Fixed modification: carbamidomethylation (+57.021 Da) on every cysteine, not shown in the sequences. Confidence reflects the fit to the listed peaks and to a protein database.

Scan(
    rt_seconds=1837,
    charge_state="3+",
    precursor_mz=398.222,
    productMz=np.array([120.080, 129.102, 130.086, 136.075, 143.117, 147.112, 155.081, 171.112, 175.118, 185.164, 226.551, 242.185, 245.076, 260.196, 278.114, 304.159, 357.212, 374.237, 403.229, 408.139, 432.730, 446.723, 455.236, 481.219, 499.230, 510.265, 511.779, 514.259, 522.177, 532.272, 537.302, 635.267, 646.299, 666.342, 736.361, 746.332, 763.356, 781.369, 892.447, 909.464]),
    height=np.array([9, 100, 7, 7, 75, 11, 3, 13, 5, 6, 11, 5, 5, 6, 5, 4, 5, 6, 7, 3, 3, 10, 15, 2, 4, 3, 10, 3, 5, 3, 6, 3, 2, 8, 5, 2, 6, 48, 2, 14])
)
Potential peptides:
1. AVLKDEYNLK, probability 0.99
Modified residues: none | Elemental formula: C54H89N13O17 | Calculated monoisotopic mass: 1191.6499 Da | Bond coverage: 8 of 9 | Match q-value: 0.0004 | From protein: Phosphotransacetylase (Ferpe_0345, H9UAE3)
Peak annotations: y1-H2O at 129.102 | y1-NH3 at 130.086 | imm. Y at 136.075 | a2 at 143.117 | y1 at 147.112 | b2 at 171.112 | y2-H2O at 242.185 | int DE at 245.076 | y2 at 260.196 | int YN at 278.114 | y3-NH3 at 357.212 | y3 at 374.237 | int DEY at 408.139 | y7-NH3^2 at 446.723 | y7^2 at 455.236 | y8^2 at 511.779 | int DEYN at 522.177 | y4 at 537.302 | y5 at 666.342 | y6-H2O at 763.356 | y6 at 781.369 | y7 at 909.464

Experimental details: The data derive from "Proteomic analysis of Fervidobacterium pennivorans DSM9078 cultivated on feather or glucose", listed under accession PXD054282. Organism(s): Fervidobacterium pennivorans DSM 9078. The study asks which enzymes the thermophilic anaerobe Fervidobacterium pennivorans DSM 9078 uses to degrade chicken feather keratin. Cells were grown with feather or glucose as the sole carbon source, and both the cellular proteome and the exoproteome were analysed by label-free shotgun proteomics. Sample conditions: strain: DSM 9078; genome: CP003260. The protease here was trypsin. Measured on Orbitrap Exploris 480.